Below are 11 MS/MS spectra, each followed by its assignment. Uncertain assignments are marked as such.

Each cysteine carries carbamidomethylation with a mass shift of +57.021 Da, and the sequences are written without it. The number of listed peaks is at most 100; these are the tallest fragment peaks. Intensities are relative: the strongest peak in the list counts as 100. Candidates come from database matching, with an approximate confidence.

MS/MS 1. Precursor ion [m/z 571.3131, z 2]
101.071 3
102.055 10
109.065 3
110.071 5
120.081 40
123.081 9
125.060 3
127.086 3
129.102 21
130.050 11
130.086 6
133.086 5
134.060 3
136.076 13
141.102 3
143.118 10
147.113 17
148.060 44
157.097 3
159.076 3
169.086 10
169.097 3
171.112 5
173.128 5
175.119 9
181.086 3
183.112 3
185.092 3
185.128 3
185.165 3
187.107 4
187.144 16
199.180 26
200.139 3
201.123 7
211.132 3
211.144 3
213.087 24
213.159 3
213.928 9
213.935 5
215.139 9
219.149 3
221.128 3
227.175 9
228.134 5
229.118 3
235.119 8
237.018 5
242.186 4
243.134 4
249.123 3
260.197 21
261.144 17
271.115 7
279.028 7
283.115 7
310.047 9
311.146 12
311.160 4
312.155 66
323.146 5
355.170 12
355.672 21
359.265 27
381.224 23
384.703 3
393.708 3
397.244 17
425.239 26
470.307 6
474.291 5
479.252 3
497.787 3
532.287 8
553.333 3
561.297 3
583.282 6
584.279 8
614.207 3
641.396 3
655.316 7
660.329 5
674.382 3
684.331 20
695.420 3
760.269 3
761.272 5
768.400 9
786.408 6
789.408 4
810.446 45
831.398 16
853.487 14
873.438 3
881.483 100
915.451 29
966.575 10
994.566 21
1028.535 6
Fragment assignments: b8 881.483 | b7 810.446 | y1 148.060 | y8 915.451 | a2 199.180 | b9 994.566 | y2 261.144 | a8 853.487 | y1-H2O 130.050 | a9 966.575 | imm. E 102.055 | b2 227.175 | b4 470.307 | y9 1028.535 | y2-H2O 243.134 | b6 695.420 | b9++ 497.787 | imm. Q 101.071
Peptide call: LLSRPQDALE (99%)
Mods: none; Elemental formula: C49H84N14O17; Theoretical neutral mass: 1140.6139 Da; Bonds covered: 7 of 9; Specificity: one end was not made by the enzyme; Stretches of unproven order: S3-R4, P5-Q6

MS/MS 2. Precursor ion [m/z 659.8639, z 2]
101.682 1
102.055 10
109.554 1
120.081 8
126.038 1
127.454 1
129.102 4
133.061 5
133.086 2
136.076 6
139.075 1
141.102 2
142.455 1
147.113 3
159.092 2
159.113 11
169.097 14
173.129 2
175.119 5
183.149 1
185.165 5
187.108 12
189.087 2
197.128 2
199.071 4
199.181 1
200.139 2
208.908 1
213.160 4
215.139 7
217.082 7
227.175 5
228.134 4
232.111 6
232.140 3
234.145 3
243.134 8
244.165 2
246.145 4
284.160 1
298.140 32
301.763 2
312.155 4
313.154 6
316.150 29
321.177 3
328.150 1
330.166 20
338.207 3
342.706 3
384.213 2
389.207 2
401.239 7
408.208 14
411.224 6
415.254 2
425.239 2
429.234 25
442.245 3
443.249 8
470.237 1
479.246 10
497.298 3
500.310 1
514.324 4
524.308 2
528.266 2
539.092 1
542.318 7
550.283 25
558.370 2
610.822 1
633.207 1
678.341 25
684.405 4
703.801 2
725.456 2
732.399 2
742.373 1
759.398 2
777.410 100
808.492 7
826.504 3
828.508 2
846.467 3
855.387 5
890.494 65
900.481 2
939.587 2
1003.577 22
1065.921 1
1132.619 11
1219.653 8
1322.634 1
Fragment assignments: y8 777.410 | y9 890.494 | b3-H2O 298.140 | b3 316.150 | y7 678.341 | y6 550.283 | b4 429.234 | y10 1003.577 | int. SEL 330.166 | y4 408.208 | b2-H2O 169.097 | b2 187.108 | y11 1132.619 | a2 159.113 | imm. E 102.055 | y5 479.246 | int. SELI 443.249 | int. EL 243.134 | y12 1219.653 | int. EL-CO 215.139 | int. SE 217.082 | b5 542.318 | a4 401.239 | b4-H2O 411.224 | int. IV-CO 185.165 | int. LI 227.175 | int. SE-H2O 199.071 | a5 514.324 | int. VQ 228.134 | int. IV 213.160 | int. SEL-H2O 312.155 | y1-H2O 129.102 | y3 321.177 | y1 147.113 | y2 234.145 | b5-H2O 524.308 | int. VQ-CO 200.139 | y8-H2O 759.398 | y8++ 389.207 | int. SE-CO 189.087 | int. LI-CO 199.181
Peptide call: VSELIVQAASSSK (99%)
Mods: none; Elemental formula: C56H99N15O21; Theoretical neutral mass: 1317.7140 Da; Bonds covered: 12 of 12; Specificity: one end was not made by the enzyme; Stretches of unproven order: none

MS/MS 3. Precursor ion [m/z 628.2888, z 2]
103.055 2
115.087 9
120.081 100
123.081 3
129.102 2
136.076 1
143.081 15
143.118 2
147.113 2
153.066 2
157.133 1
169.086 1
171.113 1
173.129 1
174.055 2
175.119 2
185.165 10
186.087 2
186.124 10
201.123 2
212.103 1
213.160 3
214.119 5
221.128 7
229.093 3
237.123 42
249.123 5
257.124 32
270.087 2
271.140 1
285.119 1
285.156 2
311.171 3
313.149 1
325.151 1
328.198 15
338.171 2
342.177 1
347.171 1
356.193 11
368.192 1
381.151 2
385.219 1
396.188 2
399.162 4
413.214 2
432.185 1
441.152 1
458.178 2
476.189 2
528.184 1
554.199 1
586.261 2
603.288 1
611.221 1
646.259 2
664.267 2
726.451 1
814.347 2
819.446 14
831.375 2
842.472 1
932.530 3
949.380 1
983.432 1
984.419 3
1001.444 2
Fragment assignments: none
Peptide call: none found

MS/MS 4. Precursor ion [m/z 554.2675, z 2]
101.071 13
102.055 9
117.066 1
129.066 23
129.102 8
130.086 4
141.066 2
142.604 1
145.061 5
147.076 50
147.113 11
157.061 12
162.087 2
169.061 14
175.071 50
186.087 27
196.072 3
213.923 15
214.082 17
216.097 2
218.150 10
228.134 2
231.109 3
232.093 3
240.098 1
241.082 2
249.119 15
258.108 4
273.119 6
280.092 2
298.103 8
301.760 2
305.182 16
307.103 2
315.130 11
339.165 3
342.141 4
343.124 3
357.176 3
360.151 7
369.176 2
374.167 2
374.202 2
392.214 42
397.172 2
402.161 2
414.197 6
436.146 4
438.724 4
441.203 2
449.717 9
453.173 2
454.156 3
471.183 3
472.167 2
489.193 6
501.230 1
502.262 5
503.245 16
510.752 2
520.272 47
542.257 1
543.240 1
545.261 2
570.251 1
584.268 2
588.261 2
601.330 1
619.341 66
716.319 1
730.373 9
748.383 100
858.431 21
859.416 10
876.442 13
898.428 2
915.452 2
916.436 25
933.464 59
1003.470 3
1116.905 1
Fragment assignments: y7 748.383 | y6 619.341 | y9 933.464 | a2 147.076 | b2 175.071 | y5 520.272 | y4 392.214 | int. GQ 186.087 | y9-NH3 916.436 | y8-H2O 858.431 | b3-H2O 214.082 | y5-NH3 503.245 | y3 305.182 | imm. Q 101.071 | y8 876.442 | b2-H2O 157.061 | int. GQE 315.130 | y1 147.113 | y2 218.150 | y8-NH3 859.416 | imm. E 102.055 | y7-H2O 730.373 | y1-H2O 129.102 | b4 360.151 | int. GQEV 414.197 | b5 489.193 | int. SGQ 273.119 | int. SG 145.061 | y5-H2O 502.262 | y1-NH3 130.086 | int. QE 258.108 | y8++ 438.724 | b4-H2O 342.141 | b4-NH3 343.124 | y10-NH3 1003.470 | int. QEV 357.176 | b3 232.093 | int. QEV-H2O 339.165 | b5-H2O 471.183 | int. QS 216.097 | b5-NH3 472.167 | y9-H2O 915.452 | b6 588.261 | int. QSSA 374.167 | int. VQ 228.134 | int. SGQE 402.161 | p-H2O++ 545.261 | y10++ 510.752 | y4-H2O 374.202 | y6-H2O 601.330 | int. QE-H2O 240.098 | b7 716.319 | b6-H2O 570.251 | int. SG-CO 117.066
Peptide call: SSGQEVQSSAK (99%)
Mods: none; Elemental formula: C43H74N14O20; Theoretical neutral mass: 1106.5204 Da; Bonds covered: 10 of 10; Specificity: one end was not made by the enzyme; Stretches of unproven order: none

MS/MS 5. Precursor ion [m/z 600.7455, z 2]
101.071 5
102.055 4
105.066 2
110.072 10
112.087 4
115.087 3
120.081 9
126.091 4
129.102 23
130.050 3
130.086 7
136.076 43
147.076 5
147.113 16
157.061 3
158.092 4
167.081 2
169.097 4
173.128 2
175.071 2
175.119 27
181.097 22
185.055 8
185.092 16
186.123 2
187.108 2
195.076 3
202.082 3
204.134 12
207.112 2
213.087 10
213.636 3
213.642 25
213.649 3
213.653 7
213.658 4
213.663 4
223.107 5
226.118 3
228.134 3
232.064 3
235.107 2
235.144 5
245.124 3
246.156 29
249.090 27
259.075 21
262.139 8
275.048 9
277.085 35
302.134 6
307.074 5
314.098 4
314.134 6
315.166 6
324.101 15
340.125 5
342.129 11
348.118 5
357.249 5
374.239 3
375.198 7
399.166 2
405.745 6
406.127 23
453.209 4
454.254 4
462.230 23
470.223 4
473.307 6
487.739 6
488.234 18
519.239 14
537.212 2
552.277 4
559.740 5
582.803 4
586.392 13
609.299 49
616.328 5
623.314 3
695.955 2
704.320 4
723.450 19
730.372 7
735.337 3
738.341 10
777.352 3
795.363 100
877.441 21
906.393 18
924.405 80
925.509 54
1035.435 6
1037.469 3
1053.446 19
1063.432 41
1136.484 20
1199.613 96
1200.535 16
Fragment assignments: y7 795.363 | y8 924.405 | y5 609.299 | b2 277.085 | y2 246.156 | a2 249.090 | y1 175.119 | y4 462.230 | b3 406.127 | b2-H2O 259.075 | y9 1053.446 | y8-H2O 906.393 | b3-CH4SO 342.129 | y6 738.341 | b2-CH4SO 213.087 | imm. F 120.081 | y3 375.198 | y9-H2O 1035.435 | y1-NH3 158.092 | imm. E 102.055 | imm. R-NH3 112.087 | y7-H2O 777.352
Peptide call: M[Oxidation]EEGEFSEAR (99%)
Mods: oxidation on M1; Elemental formula: C48H73N13O21S; Theoretical neutral mass: 1199.4765 Da; Bonds covered: 9 of 9; Specificity: one end was not made by the enzyme; Stretches of unproven order: none

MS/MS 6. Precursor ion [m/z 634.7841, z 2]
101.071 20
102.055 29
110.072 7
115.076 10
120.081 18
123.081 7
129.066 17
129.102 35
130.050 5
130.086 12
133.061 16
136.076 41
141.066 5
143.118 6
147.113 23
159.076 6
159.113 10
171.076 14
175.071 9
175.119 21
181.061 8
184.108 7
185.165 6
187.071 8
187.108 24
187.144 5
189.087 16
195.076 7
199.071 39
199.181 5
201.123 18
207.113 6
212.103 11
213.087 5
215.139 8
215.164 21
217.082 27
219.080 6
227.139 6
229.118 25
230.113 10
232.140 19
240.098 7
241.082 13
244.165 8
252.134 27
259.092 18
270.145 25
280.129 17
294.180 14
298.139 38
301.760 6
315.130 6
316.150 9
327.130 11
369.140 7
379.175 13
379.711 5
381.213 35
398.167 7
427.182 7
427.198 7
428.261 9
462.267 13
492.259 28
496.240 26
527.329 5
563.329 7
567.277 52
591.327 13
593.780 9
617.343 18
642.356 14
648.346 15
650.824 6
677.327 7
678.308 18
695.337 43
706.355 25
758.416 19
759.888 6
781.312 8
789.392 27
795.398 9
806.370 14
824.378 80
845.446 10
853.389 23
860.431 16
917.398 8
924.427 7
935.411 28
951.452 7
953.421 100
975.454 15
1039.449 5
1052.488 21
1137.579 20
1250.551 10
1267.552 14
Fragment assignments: y8 953.421 | y7 824.378 | y5 567.277 | y6 695.337 | b2-H2O 199.071 | b3-H2O 298.139 | y3 381.213 | y1-H2O 129.102 | a1 102.055 | y8-H2O 935.411 | b2 217.082 | y4 496.240 | int. VE 229.118 | int. SV 187.108 | y1 147.113 | y9 1052.488 | imm. Q 101.071 | int. VE-CO 201.123 | y6-NH3 678.308 | imm. F 120.081 | int. EQ[Deamidated] 259.092 | a2 189.087 | y7-H2O 806.370 | y2 294.180 | int. EQ[Deamidated]-H2O 241.082 | y1-NH3 130.086 | int. SV-CO 159.113 | b3 316.150 | int. AD 187.071 | y6-H2O 677.327 | b4-H2O 427.182 | int. AD-CO 159.076 | int. QAD 315.130
Peptide call: ESVEQ[Deamidated]QADSFK (99%)
Mods: deamidation on Q5; Elemental formula: C53H81N13O23; Theoretical neutral mass: 1267.5568 Da; Bonds covered: 9 of 10; Stretches of unproven order: E1-S2

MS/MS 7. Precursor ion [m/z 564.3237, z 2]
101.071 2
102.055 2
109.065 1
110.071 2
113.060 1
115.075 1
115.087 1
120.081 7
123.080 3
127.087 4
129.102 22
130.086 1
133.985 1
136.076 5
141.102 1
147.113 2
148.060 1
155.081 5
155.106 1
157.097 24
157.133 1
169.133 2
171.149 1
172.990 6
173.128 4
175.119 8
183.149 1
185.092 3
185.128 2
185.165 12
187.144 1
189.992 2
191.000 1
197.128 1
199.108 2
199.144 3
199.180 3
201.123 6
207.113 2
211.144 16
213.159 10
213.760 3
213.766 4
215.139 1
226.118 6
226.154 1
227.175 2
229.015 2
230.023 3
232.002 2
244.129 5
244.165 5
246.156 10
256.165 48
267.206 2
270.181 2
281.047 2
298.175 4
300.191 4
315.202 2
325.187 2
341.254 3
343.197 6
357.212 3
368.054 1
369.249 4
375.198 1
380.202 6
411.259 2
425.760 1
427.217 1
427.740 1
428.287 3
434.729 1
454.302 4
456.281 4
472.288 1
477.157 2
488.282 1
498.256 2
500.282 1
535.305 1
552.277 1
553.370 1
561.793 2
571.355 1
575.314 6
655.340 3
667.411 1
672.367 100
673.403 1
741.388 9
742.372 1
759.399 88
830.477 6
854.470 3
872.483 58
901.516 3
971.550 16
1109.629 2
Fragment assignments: y6 672.367 | y7 759.399 | y8 872.483 | b3 256.165 | b2 157.097 | a2 129.102 | y9 971.550 | int. VL-CO 185.165 | int. VL 213.159 | y2 246.156 | y7-H2O 741.388 | y1 175.119 | int. LS 201.123 | y7++ 380.202 | y5 575.314 | int. VLS 300.191 | int. LSP 298.175 | b4 369.249 | int. LS-CO 173.128 | b5 456.281 | a5 428.287 | int. VV 199.144 | a4 341.254 | int. SP 185.092 | y8-H2O 854.470 | y6-NH3 655.340 | imm. E 102.055 | int. PSLEA 498.256 | y3 375.198 | int. PSLE 427.217 | y7-NH3 742.372 | y8-H2O++ 427.740 | int. VV-CO 171.149 | y4 488.282
Peptide call: GVVLSPSLEAR (99%)
Mods: none; Elemental formula: C49H86N14O16; Theoretical neutral mass: 1126.6346 Da; Bonds covered: 9 of 10; Specificity: one end was not made by the enzyme; Stretches of unproven order: G1-V2

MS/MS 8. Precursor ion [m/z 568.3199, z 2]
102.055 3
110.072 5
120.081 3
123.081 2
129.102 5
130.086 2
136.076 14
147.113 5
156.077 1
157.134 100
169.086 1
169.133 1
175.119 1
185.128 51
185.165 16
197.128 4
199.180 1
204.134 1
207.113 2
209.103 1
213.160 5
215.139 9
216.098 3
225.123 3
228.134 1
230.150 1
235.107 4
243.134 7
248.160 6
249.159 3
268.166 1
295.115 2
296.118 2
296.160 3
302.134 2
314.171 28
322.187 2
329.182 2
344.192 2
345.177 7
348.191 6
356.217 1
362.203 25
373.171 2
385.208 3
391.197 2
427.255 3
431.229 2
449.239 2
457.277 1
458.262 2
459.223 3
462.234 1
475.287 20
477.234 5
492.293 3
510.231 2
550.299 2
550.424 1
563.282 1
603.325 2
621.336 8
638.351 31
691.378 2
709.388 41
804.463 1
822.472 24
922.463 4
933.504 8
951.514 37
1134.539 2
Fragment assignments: a2 157.134 | b2 185.128 | y6 709.388 | y8 951.514 | y5 638.351 | b3 314.171 | y3 362.203 | y7 822.472 | y4 475.287 | imm. Y 136.076 | int. IE-CO 215.139 | y8-H2O 933.504 | int. IE 243.134 | y3-NH3 345.177 | y2 248.160 | int. LAY 348.191 | int. ELAY 477.234 | y1-H2O 129.102 | y1 147.113 | int. AY 235.107 | imm. E 102.055 | b3-H2O 296.160 | b4 427.255 | int. IE-H2O 225.123 | int. NT 216.098 | y3-H2O 344.192 | int. AY-CO 207.113 | int. YIN 391.197 | y1-NH3 130.086 | y6-H2O 691.378 | y4-NH3 458.262 | int. INT 329.182 | int. IN 228.134 | y7-H2O 804.463 | y2-H2O 230.150 | y4-H2O 457.277 | int. IEL 356.217 | int. AYIN 462.234
Peptide call: AIELAYINTK (99%)
Mods: none; Elemental formula: C52H86N12O16; Theoretical neutral mass: 1134.6285 Da; Bonds covered: 8 of 9; Specificity: one end was not made by the enzyme; Stretches of unproven order: A1-I2

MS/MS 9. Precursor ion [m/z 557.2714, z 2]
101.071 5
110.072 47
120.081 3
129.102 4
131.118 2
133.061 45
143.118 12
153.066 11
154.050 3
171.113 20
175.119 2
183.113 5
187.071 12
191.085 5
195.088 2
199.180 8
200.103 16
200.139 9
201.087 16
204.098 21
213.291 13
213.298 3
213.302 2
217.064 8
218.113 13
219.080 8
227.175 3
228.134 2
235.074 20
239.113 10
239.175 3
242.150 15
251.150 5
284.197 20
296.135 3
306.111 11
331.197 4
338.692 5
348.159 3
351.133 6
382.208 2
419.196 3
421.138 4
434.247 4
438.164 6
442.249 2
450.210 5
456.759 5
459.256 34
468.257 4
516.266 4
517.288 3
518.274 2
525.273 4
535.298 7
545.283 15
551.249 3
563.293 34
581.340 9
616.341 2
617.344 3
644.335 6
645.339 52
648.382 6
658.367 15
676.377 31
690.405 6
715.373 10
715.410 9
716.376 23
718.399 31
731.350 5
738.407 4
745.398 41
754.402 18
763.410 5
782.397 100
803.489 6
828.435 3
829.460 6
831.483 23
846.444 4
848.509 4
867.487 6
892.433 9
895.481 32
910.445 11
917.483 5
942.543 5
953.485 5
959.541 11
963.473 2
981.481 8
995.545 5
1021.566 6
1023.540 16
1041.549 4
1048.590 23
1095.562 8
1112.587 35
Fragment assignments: imm. H 110.072 | y1 133.061 | b8-H2O 745.398 | b6 563.293 | b7 676.377 | y2 204.098 | int. GIL 284.197 | b7-H2O 658.367 | b6-H2O 545.283 | y2-NH3 187.071 | int. SM[Oxidation]A 306.111 | b9 910.445 | b2 239.113 | b9-H2O 892.433 | b10 981.481 | a6 535.298 | a7 648.382 | y4 438.164 | y3 351.133 | b8 763.410 | b10-CH4SO 917.483 | b5 450.210 | b7++ 338.692 | a10 953.485 | p-CH4SO++ 525.273 | b9-CH4SO 846.444 | y4-NH3 421.138 | int. LSM[Oxidation] 348.159 | y5 551.249 | int. LSM[Oxidation]A 419.196 | b3 296.135 | b8++ 382.208 | b10-H2O 963.473
Peptide call: HTGPGILSM[Oxidation]AN (99%)
Mods: oxidation on M9; Elemental formula: C46H76N14O16S; Theoretical neutral mass: 1112.5284 Da; Bonds covered: 8 of 10; Stretches of unproven order: H1-T2, P4-G5

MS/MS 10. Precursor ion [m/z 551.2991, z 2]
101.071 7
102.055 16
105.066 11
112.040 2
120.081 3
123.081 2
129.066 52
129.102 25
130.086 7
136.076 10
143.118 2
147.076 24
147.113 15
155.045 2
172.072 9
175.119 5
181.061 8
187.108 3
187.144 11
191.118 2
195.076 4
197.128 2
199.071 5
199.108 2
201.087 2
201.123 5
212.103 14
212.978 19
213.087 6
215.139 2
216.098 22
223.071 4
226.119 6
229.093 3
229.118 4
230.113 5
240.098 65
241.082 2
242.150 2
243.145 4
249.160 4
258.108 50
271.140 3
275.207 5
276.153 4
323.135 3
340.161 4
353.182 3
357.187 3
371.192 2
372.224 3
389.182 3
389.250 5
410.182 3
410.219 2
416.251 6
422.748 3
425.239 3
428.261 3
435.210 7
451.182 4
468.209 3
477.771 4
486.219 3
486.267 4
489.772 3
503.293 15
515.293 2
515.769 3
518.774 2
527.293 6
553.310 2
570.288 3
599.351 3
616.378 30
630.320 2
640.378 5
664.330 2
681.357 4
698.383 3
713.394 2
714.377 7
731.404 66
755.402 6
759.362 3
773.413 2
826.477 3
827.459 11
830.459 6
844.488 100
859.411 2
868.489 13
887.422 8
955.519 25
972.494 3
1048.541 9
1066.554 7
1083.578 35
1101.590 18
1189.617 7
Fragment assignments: y7 844.488 | y6 731.404 | b2-H2O 240.098 | b2 258.108 | y5 616.378 | y8-NH3 955.519 | y1-H2O 129.102 | p 1101.590 | a1 102.055 | y1 147.113 | y4 503.293 | y7-NH3 827.459 | y1-NH3 130.086 | y6-NH3 714.377 | imm. Q 101.071 | int. LD-CO 201.123 | y3 389.250 | y2 275.207 | a2 230.113 | y4-NH3 486.267 | int. LD 229.118 | int. NK 243.145 | y8-H2O++ 477.771 | int. NNK 357.187 | y7++ 422.748 | y5-NH3 599.351 | int. NN 229.093 | b4-H2O 468.209 | b3-H2O 353.182 | y3-NH3 372.224 | y7-H2O 826.477 | b4 486.219 | y6-H2O 713.394 | b3 371.192 | int. QL 242.150 | b2-NH3 241.082
Peptide call: [Acetyl]-SQLDINNKK (85%); or none of these (15%)
Mods: acetylation on the N-terminus; Elemental formula: C46H80N14O17; Theoretical neutral mass: 1100.5826 Da; Bonds covered: 7 of 8; Stretches of unproven order: S1-Q2

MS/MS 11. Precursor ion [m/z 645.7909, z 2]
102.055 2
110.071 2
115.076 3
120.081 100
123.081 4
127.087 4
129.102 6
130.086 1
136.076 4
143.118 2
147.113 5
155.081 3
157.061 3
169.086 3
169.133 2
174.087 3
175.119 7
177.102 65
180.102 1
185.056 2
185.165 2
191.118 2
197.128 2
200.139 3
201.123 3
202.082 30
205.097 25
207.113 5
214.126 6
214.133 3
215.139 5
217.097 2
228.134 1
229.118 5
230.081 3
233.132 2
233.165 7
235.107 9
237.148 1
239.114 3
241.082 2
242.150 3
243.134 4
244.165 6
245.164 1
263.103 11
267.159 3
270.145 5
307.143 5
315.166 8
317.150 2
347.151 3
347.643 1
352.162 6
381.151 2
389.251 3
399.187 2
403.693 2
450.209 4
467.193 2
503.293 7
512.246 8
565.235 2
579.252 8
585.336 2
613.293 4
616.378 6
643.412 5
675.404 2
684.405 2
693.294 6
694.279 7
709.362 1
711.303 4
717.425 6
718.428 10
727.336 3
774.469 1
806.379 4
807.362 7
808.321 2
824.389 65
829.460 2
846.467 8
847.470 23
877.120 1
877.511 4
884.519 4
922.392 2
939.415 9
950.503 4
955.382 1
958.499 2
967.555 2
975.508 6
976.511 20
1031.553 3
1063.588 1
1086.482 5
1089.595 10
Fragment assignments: imm. F 120.081 | a2 177.102 | y7 824.389 | b2 205.097 | int. FD 263.103 | y8 939.415 | int. FD-CO 235.107 | int. PNTHE 579.252 | y4 512.246 | y7-NH3 807.362 | int. PNTHEN 693.294 | b3 352.162 | y2-NH3 229.118 | y9 1086.482 | int. PNTH 450.209 | y7-H2O 806.379 | y5 613.293 | y6 727.336 | int. TH 239.114 | y8-NH3 922.392 | imm. E 102.055 | int. HEN 381.151 | imm. H 110.071 | b4 467.193 | y7-H2O++ 403.693 | y2-H2O 228.134
Peptide call: GFFDPNTHENL (99%)
Mods: none; Elemental formula: C58H79N15O19; Theoretical neutral mass: 1289.5677 Da; Bonds covered: 6 of 10; Specificity: one end was not made by the enzyme; Stretches of unproven order: G1-F2, H8-L11

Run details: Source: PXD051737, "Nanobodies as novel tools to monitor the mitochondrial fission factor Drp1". The specimen is from Homo sapiens. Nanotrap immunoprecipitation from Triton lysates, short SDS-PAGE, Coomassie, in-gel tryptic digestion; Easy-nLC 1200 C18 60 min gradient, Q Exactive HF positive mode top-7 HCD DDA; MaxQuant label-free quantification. Protease used: trypsin. The instrument in this experiment was Q Exactive HF. Fragment peaks have been charge-reduced to 1+ wherever their charge could be determined.